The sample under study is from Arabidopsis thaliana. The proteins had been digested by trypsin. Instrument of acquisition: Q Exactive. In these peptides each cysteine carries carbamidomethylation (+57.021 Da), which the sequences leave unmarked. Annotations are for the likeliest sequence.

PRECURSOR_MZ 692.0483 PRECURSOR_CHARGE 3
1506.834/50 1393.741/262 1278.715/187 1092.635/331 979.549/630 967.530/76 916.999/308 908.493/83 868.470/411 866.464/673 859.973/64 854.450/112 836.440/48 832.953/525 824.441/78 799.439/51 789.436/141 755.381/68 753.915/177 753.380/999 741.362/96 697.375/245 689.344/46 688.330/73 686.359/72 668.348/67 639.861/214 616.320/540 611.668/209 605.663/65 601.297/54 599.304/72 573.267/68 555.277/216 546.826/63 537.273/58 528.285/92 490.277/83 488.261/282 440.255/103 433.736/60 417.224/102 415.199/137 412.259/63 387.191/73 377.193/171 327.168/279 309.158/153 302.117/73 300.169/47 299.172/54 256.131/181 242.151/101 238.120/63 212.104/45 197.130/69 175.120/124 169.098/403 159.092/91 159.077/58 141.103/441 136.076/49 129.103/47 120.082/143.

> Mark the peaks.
{"141.103": "int. PA-CO", "159.077": "int. AS", "159.092": "Imm-W", "169.098": "int. PA", "175.120": "y1", "238.120": "int. PAS-H2O", "242.151": "b3", "256.131": "int. PAS", "302.117": "int. DW", "327.168": "int. PASA", "377.193": "y6 2+", "387.191": "int. SAID", "415.199": "int. IDW", "417.224": "y3", "433.736": "y7 2+", "440.255": "int. PASAI", "488.261": "y4", "490.277": "y8 2+", "528.285": "int. IDWL", "546.826": "y9 2+", "555.277": "int. PASAID", "611.668": "y16 3+", "616.320": "y5", "639.861": "y10 2+", "697.375": "y11 2+", "753.380": "y6", "753.915": "y12 2+", "789.436": "y13 2+", "824.441": "y14-NH3 2+", "832.953": "y14 2+", "866.464": "y7", "868.470": "y15 2+", "908.493": "y16-NH3 2+", "916.999": "y16 2+", "979.549": "y8", "1092.635": "y9", "1278.715": "y10", "1393.741": "y11", "1506.834": "y12"}

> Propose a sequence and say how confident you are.
#1 AGLPASAIDWLLLHQANQR: confident